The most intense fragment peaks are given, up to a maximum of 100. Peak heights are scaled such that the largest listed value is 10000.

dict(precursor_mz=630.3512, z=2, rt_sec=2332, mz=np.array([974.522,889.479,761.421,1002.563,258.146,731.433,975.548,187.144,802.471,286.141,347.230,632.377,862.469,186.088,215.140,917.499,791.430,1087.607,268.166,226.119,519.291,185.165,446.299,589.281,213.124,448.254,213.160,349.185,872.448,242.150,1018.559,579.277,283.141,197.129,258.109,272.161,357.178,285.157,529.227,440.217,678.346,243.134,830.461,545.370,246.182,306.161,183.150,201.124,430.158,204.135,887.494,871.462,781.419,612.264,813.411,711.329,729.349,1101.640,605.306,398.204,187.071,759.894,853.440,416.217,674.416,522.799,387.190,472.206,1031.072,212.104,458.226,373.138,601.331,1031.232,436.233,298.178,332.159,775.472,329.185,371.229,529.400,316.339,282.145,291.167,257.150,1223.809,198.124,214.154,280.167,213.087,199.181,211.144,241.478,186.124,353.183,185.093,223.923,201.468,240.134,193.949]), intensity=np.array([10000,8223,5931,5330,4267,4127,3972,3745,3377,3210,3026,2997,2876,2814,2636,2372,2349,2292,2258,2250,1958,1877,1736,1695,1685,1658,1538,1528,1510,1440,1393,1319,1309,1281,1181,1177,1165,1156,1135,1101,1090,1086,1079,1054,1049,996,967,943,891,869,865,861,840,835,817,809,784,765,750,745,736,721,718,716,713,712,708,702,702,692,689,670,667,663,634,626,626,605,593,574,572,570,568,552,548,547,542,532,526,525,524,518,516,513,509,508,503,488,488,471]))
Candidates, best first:
  SAVLQELAVSSR (99%)
PTMs: none | Chemical formula: C53H94N16O19 | Theoretical neutral mass: 1258.6881 Da | Mass error: -0.2 ppm | Protein match: Adenosylcobinamide amidohydrolase (CT0414, Q8KFB3) | Species: Chlorobaculum tepidum | Measured neutral mass: 1258.688 Da | Order not shown by the fragments: S1-A2, S10-R12
Annotated peaks:
889.48,y8
761.42,y7
1002.56,y9
258.15,b3
632.38,y6
519.29,y5
448.25,y4
349.19,y3
872.45,y8-NH3
871.46,y8-H2O
1101.64,y10
436.23,y8-H2O++
332.16,y3-NH3
371.23,b4
240.13,b3-H2O

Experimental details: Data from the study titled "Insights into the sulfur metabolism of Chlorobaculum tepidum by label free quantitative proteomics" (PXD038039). This one is from Chlorobaculum tepidum TLS. Sample details: material: extracellular sulfur globules; time: 40 hours post incubation. Peptides were generated by digestion with trypsin. The experiment used HCD for fragmentation.